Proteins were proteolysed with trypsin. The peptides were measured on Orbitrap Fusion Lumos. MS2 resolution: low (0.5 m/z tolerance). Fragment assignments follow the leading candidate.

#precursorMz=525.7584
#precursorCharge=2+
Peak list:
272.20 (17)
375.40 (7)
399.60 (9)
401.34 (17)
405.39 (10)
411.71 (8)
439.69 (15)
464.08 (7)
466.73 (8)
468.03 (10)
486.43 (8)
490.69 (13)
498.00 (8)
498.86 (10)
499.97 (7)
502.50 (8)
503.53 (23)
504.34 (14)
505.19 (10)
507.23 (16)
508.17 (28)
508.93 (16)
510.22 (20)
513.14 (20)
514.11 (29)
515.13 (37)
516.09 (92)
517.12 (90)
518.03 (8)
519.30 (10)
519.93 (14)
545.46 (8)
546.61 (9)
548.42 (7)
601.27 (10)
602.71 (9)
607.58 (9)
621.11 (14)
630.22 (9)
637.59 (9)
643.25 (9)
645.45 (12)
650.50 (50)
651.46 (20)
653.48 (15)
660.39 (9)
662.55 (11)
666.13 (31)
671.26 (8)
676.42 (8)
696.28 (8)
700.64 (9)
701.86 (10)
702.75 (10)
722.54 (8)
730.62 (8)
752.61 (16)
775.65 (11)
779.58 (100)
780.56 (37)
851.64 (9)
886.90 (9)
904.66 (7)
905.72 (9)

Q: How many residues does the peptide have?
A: Number of residues: 9.

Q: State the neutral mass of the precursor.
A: Evaluating 2 × (m/z − 1.00728) gives 1049.502 Da.

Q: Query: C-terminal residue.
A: K, lysine.

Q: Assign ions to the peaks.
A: {"375.40": "y3", "503.53": "y4", "650.50": "y5", "779.58": "y6", "272.20": "b3", "401.34": "b4", "548.42": "b5", "676.42": "b6", "904.66": "b8", "486.43": "y4-NH3", "651.46": "y5 isotope", "780.56": "y6 isotope"}

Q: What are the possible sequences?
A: DGVEFQVEK (confident)